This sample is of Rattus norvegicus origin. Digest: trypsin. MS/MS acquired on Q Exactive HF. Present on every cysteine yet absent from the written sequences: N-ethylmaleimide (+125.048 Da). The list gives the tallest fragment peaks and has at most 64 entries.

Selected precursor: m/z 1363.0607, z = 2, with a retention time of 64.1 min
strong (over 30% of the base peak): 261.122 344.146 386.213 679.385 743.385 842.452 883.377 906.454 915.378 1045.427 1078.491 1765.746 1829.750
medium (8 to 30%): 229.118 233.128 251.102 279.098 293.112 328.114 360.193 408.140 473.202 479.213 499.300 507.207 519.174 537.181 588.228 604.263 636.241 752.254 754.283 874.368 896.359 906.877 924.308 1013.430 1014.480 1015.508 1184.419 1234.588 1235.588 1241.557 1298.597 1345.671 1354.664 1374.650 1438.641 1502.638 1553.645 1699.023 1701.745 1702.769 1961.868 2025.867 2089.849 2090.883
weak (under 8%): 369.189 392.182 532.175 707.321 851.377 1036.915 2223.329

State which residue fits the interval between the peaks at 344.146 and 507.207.
The difference is 163.061, which corresponds to tyrosine (Y), residue mass 163.063.

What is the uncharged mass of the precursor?
The expression (m/z − 1.00728) × 2 evaluates to 2724.107 Da.

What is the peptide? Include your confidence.
VEDYEPYPDDGM[+15.9949]GYGDYPM[+15.9949]LPNR
Confidence: secure

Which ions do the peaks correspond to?
386.213: y3+
499.300: y4+
743.385: y6+
906.454: y7+
1078.491: y9+
1241.557: y10+
1298.597: y11+
1502.638: y13+
1829.750: y16+
915.378: y16++
2089.849: y18+
1045.427: y18++
229.118: b2+
344.146: b3+
507.207: b4+
636.241: b5+
896.359: b7+
369.189: y3-NH3+
679.385: y6-CH4SO+
842.452: y7-CH4SO+
1234.588: y11-CH4SO+
1438.641: y13-CH4SO+
1765.746: y16-CH4SO+
883.377: y16-CH4SO++
906.877: y16-NH3++
2025.867: y18-CH4SO+
1013.430: y18-CH4SO++
1036.915: y18-NH3++
479.213: a4+
233.128: int PY-CO
251.102: int DY-CO
261.122: int PY
279.098: int DY
293.112: int YE
328.114: int PDD
408.140: int EDY
473.202: int PYPD
537.181: int EDYE
588.228: int PYPDD
1235.588: y11-CH4SO+ M+1

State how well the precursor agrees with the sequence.
Taking 1363.0571 as the calculated m/z, the error equals +2.7 ppm.

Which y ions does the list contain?
y3, y4, y6, y7, y9, y10, y11, y13, y16 and y18.